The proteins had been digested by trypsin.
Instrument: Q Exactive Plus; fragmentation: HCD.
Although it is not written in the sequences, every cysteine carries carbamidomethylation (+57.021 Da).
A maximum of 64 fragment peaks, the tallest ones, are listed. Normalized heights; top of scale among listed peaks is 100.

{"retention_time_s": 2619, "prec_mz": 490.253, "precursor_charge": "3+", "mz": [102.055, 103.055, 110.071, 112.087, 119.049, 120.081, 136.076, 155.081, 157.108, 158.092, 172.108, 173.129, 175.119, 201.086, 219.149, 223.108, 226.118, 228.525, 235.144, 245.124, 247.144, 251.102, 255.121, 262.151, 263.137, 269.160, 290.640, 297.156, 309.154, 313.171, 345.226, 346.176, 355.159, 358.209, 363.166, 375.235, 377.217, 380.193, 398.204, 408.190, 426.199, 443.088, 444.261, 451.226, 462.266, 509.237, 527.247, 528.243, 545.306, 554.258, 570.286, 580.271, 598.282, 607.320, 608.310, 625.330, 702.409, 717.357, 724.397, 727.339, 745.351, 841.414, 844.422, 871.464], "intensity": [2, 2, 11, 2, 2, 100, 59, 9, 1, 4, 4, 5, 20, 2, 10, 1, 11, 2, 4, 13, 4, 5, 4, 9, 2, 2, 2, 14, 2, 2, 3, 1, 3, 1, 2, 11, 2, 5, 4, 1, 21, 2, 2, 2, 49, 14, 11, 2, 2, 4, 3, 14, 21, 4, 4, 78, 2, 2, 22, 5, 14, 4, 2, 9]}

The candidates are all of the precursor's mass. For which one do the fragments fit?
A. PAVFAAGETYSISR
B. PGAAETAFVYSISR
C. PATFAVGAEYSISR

It is B, PGAAETAFVYSISR. b and y ions that find a matching peak: 7 for A, 16 for B and 7 for C.

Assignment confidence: secure
Interpreted peaks:
102.06: E immonium
112.09: R-NH3 immonium
120.08: F immonium
136.08: Y immonium
155.08: b(2)
157.11: y(1)-H2O
158.09: y(1)-NH3
175.12: y(1)
201.09: internal AE
219.15: internal FV-CO
223.11: internal YS-CO
226.12: b(3)
235.14: internal VY-CO
245.12: y(2)-NH3
247.14: internal FV
251.10: internal YS
262.15: y(2)
263.14: internal VY
269.16: a(4)
297.16: b(4)
313.17: y(5)++
358.21: y(3)-NH3
375.24: y(3)
398.20: a(5)
408.19: b(5)-H2O
426.20: b(5)
444.26: y(4)-H2O
462.27: y(4)
509.24: b(6)-H2O
527.25: b(6)
570.29: a(7)
580.27: b(7)-H2O
598.28: b(7)
607.32: y(5)-H2O
608.31: y(5)-NH3
625.33: y(5)
717.36: a(8)
724.40: y(6)
727.34: b(8)-H2O
745.35: b(8)
844.42: b(9)
871.46: y(7)